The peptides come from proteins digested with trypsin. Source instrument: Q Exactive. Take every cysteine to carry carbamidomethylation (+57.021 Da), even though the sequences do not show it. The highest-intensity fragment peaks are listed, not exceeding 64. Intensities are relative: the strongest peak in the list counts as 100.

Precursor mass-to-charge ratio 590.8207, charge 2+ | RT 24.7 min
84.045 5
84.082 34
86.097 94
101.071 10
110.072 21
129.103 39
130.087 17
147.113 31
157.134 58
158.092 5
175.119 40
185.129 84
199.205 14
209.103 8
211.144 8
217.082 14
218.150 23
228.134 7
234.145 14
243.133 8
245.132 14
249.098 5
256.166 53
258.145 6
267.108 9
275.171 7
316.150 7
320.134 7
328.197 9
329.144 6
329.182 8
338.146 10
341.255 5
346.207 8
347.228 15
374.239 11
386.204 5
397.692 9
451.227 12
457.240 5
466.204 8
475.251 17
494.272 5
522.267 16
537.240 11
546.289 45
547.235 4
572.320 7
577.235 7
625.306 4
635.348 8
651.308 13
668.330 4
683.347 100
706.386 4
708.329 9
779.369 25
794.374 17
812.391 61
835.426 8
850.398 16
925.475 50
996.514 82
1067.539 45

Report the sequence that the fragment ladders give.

A precursor at m/z 590.8207 with charge 2+ means a neutral mass of 1179.627 Da.

Beginning at water plus a proton (19.018), read the y ions from the C-terminus:
y1 147.113: +128.095 = K
y2 218.150: +71.037 = A
y3 346.207: +128.057 = Q
y4 475.251: +129.044 = E
y5 546.289: +71.038 = A
y6 683.347: +137.058 = H
y7 812.391: +129.044 = E
y8 925.475: +113.084 = L/I
y9 996.514: +71.039 = A
y10 1067.539: +71.025 = A
Interval from the last y ion to the full peptide (MH+): 113.10 = L/I

b ions: N-terminus first, starting mass one proton (1.007):
b2 185.129: +184.122 = a gap consistent with A + L/I
b3 256.166: +71.037 = A
b 635.348: +379.182 = unidentified residues
b 706.386: +71.038 = A
b 835.426: +129.040 = E
Remaining mass between the last b ion and MH+ - H2O: 327.20 = unidentified residues

Record: peptide LAALEHAEQAK, matched; mass 1179.625 Da, calculated. These steps cannot tell L from I.

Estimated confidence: 99%
Identified fragments: y1 +K at 147.113 | y2 +A at 218.150 | y3 +Q at 346.207 | y4 +E at 475.251 | y5 +A at 546.289 | y6 +H at 683.347 | y7 +E at 812.391 | y8 +L at 925.475 | y9 +A at 996.514 | y10 +A at 1067.539 | b2 +LA at 185.129 | b3 +A at 256.166 | b6 +LEH at 635.348 | b7 +A at 706.386 | b8 +E at 835.426 | y1-18 at 129.103 | y1-17 at 130.087 | y3-18 at 328.197 | y3-17 at 329.182 | y4-18 at 457.240 | y7-18 at 794.374 | y7-18^2 at 397.692 | a2 at 157.134 | HA internal at 209.103 | LE internal at 243.133 | EH-18 internal at 249.098 | EH internal at 267.108 | EHA-18 internal at 320.134 | AEQ internal at 329.144 | EHA internal at 338.146 | ALEH internal at 451.227 | HAEQ internal at 466.204 | imm. E-18 at 84.045 | imm. K-17 at 84.082 | imm. L/I at 86.097 | imm. Q at 101.071 | imm. H at 110.072